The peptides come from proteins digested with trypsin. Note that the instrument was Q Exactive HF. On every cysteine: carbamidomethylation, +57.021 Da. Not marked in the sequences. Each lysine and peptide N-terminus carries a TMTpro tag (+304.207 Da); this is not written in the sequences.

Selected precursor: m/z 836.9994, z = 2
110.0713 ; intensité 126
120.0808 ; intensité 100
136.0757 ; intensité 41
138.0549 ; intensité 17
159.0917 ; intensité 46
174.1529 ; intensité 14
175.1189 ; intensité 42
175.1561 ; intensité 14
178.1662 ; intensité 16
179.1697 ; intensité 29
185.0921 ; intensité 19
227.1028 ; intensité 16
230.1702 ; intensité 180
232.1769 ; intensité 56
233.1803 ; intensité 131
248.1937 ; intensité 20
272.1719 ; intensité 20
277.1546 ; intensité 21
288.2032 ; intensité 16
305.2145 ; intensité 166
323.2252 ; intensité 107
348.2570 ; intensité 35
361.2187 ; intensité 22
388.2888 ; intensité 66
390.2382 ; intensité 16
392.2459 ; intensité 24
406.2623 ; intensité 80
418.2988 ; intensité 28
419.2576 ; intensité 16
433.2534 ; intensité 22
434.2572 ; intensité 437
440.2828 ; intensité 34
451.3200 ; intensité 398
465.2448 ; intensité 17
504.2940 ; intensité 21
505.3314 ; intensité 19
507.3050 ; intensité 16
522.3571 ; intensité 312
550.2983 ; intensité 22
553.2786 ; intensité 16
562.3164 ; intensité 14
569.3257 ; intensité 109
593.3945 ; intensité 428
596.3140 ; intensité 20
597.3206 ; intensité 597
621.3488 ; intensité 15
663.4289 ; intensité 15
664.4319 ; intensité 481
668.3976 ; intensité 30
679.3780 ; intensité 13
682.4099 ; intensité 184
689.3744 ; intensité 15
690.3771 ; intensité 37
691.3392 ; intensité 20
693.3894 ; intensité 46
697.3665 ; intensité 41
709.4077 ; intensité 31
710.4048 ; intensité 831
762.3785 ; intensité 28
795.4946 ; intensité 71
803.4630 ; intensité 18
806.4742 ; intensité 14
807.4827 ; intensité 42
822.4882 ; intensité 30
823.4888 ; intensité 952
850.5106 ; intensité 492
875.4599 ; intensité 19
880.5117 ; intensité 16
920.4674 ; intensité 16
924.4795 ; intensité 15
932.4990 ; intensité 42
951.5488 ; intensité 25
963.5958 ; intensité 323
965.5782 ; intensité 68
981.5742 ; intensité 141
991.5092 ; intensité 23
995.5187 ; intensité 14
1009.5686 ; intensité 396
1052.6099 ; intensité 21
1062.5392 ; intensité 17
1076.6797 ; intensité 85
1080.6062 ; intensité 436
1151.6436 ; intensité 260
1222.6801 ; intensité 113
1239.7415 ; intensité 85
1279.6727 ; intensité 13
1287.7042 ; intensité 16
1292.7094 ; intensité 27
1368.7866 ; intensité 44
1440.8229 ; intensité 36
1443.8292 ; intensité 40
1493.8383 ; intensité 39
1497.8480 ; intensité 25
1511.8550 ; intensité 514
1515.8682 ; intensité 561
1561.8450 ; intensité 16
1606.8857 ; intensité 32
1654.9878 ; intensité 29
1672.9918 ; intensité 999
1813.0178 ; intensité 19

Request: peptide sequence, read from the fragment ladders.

The precursor has m/z 836.9994 and charge 2+, which gives a neutral mass of 1671.984 Da.

Beginning at water plus a proton (19.018), read the y ions from the C-terminus:
y1 451.3200: +432.3022 = K(+304.21)
y2 522.3571: +71.0371 = A
y3 593.3945: +71.0374 = A
y4 664.4319: +71.0374 = A
y5 850.5106: +186.0787 = W
y6 963.5958: +113.0852 = L/I
y7 1076.6797: +113.0839 = L/I
y8 1239.7415: +163.0618 = Y
The last y ion falls 433.25 short of MH+, which corresponds to E with the terminal +304.21

From the N-terminus, the b series, with one proton (1.007) as its origin:
b1 434.2572: +433.2499 = E with the terminal +304.21
b2 597.3206: +163.0634 = Y
b3 710.4048: +113.0842 = L/I
b4 823.4888: +113.0840 = L/I
b5 1009.5686: +186.0798 = W
b6 1080.6062: +71.0376 = A
b7 1151.6436: +71.0374 = A
b8 1222.6801: +71.0365 = A
Remaining mass between the last b ion and MH+ - H2O: 432.30 = K(+304.21)

It matches EYILWAAAK, which is 1671.985 Da by calculation. Note that the steps do not separate L from I.

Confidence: 99%
Annotation: {"imm Y": 136.0757, "imm W": 159.0917, "YI internal": 277.1546, "tag ion": 305.2145, "YIL internal": 390.2382, "a1+": 406.2623, "b1+": 434.2572, "y1+": 451.3200, "y2-NH3+": 505.3314, "y2+": 522.3571, "a2+": 569.3257, "y3+": 593.3945, "b2+": 597.3206, "y4+": 664.4319, "a3+": 682.4099, "b3+": 710.4048, "a4+": 795.4946, "b4+": 823.4888, "y5+": 850.5106, "y6+": 963.5958, "a5+": 981.5742, "b5+": 1009.5686, "a6+": 1052.6099, "y7+": 1076.6797, "b6+": 1080.6062, "b7+": 1151.6436, "b8+": 1222.6801, "y8+": 1239.7415, "prec+": 1672.9918}